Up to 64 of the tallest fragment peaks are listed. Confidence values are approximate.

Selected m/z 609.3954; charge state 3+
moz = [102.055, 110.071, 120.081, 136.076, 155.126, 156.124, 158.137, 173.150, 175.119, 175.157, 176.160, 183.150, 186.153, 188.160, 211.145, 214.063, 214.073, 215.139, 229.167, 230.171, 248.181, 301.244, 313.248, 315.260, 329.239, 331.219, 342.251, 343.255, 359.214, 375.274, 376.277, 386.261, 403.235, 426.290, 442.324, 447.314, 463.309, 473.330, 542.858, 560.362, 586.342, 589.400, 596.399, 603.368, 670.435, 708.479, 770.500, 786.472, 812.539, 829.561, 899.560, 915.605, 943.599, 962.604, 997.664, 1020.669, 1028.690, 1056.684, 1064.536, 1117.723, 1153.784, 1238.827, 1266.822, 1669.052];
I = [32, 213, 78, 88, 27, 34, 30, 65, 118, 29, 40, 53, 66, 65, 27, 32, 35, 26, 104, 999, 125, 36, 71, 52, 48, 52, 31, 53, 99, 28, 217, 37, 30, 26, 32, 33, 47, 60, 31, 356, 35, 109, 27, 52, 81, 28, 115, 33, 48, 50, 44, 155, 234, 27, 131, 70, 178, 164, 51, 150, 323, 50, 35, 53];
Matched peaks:
immonium E: 102.06
tag ion: 230.17
a1: 331.22
b1: 359.21
y1: 376.28
y2: 463.31
y3: 560.36
b3: 586.34
y5: 770.50
a4: 915.61
b4: 943.60
a5: 1028.69
b5: 1056.68
a7: 1238.83
b7: 1266.82
Shortlist:
1. (tmt)-ELNK(tmt)LPLPSK(tmt) (prob. 99%)
Monoisotopic mass: 1825.1646 Da
Share of listed intensity explained: 47%
Protein: Hamartin (TSC1, Q92574)
Location: 663-672
Residues whose order the peaks leave open: L2-N3, P6-L7

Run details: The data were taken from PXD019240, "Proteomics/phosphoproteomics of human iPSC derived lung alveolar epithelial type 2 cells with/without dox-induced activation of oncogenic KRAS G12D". Taxonomy: Homo sapiens. Recorded for this sample: strain: iPSC line with NKX2-1 GFP and SFTPC tdTomato reporters; material: iPSC-derived alveolar epithelial type 2 cells; genotype: doxycycline-inducible KRAS G12D in AAVS1; extract: whole proteome; tmt mix: doxycycline vs vehicle. Proteolysis: trypsin. Tandem mass spectra were obtained on Q Exactive HF-X. Charge deconvolution was applied to those fragments whose charge was readable.